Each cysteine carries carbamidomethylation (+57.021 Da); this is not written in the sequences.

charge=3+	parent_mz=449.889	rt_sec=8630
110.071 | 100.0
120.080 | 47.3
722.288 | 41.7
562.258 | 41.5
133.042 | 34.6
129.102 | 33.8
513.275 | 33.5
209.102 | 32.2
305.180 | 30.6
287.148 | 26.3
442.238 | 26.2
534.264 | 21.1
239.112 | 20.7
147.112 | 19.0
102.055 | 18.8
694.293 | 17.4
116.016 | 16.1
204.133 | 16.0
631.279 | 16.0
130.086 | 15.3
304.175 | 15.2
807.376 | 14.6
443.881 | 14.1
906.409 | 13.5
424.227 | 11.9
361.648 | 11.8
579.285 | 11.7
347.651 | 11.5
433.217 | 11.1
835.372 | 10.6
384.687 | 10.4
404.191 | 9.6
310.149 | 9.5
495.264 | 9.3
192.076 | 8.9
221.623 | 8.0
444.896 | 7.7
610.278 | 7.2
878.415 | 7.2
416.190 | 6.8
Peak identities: 147.112: y1 +K; 204.133: y2 +G; 305.180: y3 +T; 442.238: y4 +H; 221.623: y4++; 513.275: y5 +A; 304.175: b2 +FR; 433.217: b3 +E; 562.258: b4 +E; 722.288: b5 +C; 361.648: b5++; 835.372: b6 +I; 906.409: b7 +A; 129.102: y1-H2O; 130.086: y1-NH3; 424.227: y4-H2O; 495.264: y5-H2O; 287.148: b2-NH3; 416.190: b3-NH3; 534.264: a4; 694.293: a5; 807.376: a6; 878.415: a7; 443.881: prec-H2O+++; 209.102: int. AH; 239.112: int. HT; 310.149: int. AHT; 102.055: imm(E); 110.071: imm(H); 120.080: imm(F); 133.042: imm(C(cam))
Rank 1: FREECIAHTGK
How sure: 99%
PTMs: only the fixed ones
Molecular formula: C57H90N18O18S
Calculated mass: 1346.6401 Da
Bond coverage: 9 of 10
Source protein: Cytochrome b-c1 complex subunit 6 (Bm6047, A0A0H5SHJ5)
Measured neutral mass: 1346.645 Da
Order not shown by the fragments: F1-R2

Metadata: The analysed material came from Brugia malayi. Sample conditions: material: whole worms; time: adult male; treatment: PNGase F deglycosylation in 18O water; extract: total tryptic peptides (no enrichment). The digesting enzyme was trypsin. Analysis was carried out on Q Exactive.